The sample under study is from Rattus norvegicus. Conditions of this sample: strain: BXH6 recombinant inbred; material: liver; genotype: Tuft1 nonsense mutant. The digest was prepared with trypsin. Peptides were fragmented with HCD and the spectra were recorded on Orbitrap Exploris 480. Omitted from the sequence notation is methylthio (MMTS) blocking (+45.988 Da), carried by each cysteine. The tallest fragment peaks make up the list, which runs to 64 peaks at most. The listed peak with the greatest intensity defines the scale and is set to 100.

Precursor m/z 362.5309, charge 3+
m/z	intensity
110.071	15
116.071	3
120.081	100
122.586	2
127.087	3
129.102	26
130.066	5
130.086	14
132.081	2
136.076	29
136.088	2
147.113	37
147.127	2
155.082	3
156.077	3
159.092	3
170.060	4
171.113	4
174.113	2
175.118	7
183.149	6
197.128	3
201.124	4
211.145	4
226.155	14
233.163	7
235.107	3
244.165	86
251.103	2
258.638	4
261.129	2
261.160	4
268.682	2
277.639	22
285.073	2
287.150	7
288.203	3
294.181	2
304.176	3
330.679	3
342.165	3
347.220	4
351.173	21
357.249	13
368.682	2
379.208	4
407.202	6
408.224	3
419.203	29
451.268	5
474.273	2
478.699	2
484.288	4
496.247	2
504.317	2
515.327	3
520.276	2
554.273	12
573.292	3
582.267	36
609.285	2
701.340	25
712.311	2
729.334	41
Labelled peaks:
mz,ion
120.081,imm. F
244.165,y2
729.334,b5
147.113,y1
582.267,b4
136.076,imm. Y
419.203,b3
129.102,y1-18
701.340,a5
226.155,y2-18
130.086,y1-17
357.249,y3
554.273,a4
287.150,b2-17
233.163,int(FI-28)
183.149,int(IP-28)
211.145,int(IP)
261.160,int(FI)
304.176,b2
504.317,y4
122.586,y2(2+)
712.311,b5-17
What it could be:
1. FRDYFIPK (confidence 0.99)
Error: +0.3 ppm; Share of listed intensity explained: 74%; Backbone bonds with an ion: 6 of 7; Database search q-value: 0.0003; Neutral mass: 1084.571 Da